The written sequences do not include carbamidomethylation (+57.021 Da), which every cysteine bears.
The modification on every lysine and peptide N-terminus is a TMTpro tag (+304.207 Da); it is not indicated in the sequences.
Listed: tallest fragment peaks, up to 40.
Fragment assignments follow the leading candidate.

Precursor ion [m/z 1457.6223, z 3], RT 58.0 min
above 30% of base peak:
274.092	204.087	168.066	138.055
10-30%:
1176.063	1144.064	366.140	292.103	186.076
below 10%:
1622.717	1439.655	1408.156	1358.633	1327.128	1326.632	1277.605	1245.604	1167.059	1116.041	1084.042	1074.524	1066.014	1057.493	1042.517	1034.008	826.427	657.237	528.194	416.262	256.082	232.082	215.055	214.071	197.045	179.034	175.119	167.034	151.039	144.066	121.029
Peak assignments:
175.119 y1
416.262 y3
826.427 b5
1057.493 b7
1074.524 y9-NH3
138.055 HexNAc fragment
144.066 HexNAc fragment
168.066 HexNAc-2H2O
186.076 HexNAc-H2O
204.087 HexNAc
366.140 HexHexNAc
528.194 Hex2HexNAc
1176.063 Y1++
1277.605 Y2++
1358.633 Y3++
1439.655 Y4++
ID: GTFTDCALANM[+15.9949]TEQIR with an N-glycan of about 2223 Da, composition not settled
How sure: good

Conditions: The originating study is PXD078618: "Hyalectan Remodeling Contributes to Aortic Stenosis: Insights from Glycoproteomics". Sample: Homo sapiens. Digestion enzyme: trypsin. The spectra come from Orbitrap Ascend, and fragmentation was by HCD.